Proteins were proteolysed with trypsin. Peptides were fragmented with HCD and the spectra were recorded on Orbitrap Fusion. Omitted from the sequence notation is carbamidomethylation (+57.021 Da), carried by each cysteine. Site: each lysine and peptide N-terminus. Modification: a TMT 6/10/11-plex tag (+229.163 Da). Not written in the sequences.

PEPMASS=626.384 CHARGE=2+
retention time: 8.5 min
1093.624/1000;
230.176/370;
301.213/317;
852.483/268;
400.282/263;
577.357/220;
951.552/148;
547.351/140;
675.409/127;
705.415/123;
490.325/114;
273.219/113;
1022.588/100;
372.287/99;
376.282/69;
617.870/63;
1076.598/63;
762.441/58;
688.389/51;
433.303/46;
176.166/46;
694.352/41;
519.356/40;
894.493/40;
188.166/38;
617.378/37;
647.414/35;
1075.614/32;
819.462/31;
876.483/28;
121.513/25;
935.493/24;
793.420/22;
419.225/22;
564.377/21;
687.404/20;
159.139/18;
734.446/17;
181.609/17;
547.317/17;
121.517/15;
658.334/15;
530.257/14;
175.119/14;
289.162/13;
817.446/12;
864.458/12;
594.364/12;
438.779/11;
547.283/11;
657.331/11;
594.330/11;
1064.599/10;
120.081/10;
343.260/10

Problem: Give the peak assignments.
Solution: 376.282 (y1+), 433.303 (y2+), 490.325 (y3+), 577.357 (y4+), 705.415 (y5+), 852.483 (y6+), 951.552 (y7+), 301.213 (b1+), 400.282 (b2+), 547.351 (b3+), 675.409 (b4+), 762.441 (b5+), 819.462 (b6+), 876.483 (b7+), 687.404 (y5-H2O+), 688.389 (y5-NH3+), 273.219 (a1+), 372.287 (a2+), 519.356 (a3+), 647.414 (a4+), 734.446 (a5+), 617.378 (p-H2O++), 617.870 (p-NH3++), 120.081 (imm. F)

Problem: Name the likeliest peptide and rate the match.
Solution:
#1 AVFQSGGK, 99%

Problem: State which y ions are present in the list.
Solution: y1, y2, y3, y4, y5, y6 and y7.

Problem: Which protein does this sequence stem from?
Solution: Large ribosomal subunit protein bL21 (rplU, P0AG49), residues 3 to 10.

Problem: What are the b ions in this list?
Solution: b1, b2, b3, b4, b5, b6 and b7.

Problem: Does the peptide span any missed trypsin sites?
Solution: Missed sites: 0.